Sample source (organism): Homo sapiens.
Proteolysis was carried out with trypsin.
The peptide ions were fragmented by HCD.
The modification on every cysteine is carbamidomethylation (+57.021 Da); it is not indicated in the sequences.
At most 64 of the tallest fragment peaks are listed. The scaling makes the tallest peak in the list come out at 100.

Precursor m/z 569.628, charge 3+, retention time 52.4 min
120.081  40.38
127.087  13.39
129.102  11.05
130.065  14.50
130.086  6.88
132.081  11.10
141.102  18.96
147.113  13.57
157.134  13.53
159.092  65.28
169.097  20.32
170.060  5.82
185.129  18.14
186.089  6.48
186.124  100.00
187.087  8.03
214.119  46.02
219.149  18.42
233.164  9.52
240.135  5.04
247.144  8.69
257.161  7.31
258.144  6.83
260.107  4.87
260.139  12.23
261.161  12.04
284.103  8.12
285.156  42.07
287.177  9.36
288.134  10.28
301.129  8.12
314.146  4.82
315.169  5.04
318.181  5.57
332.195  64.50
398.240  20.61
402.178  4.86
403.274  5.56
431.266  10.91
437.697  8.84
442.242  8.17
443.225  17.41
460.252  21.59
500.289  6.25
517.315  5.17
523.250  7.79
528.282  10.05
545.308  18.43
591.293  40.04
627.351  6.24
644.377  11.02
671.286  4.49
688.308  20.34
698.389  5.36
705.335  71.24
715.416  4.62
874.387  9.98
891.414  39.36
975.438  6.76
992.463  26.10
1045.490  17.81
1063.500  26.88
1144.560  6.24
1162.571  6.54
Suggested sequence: NVALFVATWNMQGQK, probability 99%
PTMs: none; Elemental formula: C77H119N21O21S; Calculated monoisotopic mass: 1705.8610 Da; Explained intensity: 88%; Bonds covered: 12 of 14; Protein match: Phosphatidylinositol polyphosphate 5-phosphatase type IV (INPP5E, Q9NRR6); Position in protein: 298-312; Order not shown by the fragments: N1-V2, G13-Q14
Ion assignments: y1 +K (147.113), y3 +GQ (332.195), y4 +Q (460.252), y5 +M (591.293), y6 +N (705.335), y7 +W (891.414), y8 +T (992.463), y9 +A (1063.500), y10 +V (1162.571), b2 +NV (214.119), b3 +A (285.156), b4 +L (398.240), b5 +F (545.308), b6 +V (644.377), b7 +A (715.416), y1-H2O (129.102), y1-NH3 (130.086), y2-NH3 (258.144), y3-NH3 (315.169), y4-H2O (442.242), y4-NH3 (443.225), y6-NH3 (688.308), y7-NH3 (874.387), y7-NH3^2+ (437.697), y8-NH3 (975.438), y9-H2O (1045.490), y9-H2O^2+ (523.250), y10-H2O (1144.560), b5-NH3 (528.282), b6-NH3 (627.351), b7-NH3 (698.389), a2 (186.124), a3 (257.161), a5 (517.315), internal AL-CO (157.134), internal AL (185.129), internal QG (186.089), internal FV-CO (219.149), internal LF-CO (233.164), internal FV (247.144), internal MQ (260.107), internal TW-CO (260.139), internal LF (261.161), internal TW (288.134), internal WN (301.129), internal QGQ (314.146), internal FVA (318.181), internal TWN (402.178), internal VALF (431.266), imm. F (120.081), imm. W (159.092)